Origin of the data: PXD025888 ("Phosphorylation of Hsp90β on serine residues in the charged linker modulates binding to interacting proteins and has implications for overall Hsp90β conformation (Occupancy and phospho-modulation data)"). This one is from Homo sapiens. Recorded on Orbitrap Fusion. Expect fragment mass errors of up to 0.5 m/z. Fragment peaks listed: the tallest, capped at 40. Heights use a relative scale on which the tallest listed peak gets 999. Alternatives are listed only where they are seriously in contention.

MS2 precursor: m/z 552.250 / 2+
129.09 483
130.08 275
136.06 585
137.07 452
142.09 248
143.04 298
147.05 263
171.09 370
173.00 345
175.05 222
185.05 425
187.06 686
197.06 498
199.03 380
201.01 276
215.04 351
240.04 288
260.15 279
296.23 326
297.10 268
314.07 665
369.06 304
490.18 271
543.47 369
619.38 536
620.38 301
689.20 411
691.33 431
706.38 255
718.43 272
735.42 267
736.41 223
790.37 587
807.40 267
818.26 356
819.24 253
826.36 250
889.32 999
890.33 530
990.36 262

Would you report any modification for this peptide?
Yes. Modification(s): a heavy SILAC label on R9.

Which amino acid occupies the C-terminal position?
R (arginine).

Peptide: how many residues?
9 residues in total.

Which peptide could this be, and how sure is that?
LTAEEMDER(+10.01)
Conf.: confident, 99%

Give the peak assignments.
185.05 -> y1, 187.06 -> a2, 197.06 -> b2-H2O, 215.04 -> b2, 314.07 -> y2, 543.47 -> prec-H2O²⁺, 689.20 -> y5, 790.37 -> b7, 818.26 -> y6, 889.32 -> y7, 890.33 -> y7 13C, 990.36 -> y8

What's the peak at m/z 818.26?
m/z 818.26, ion y6, the last 6 residues (EEMDER), charge 1+.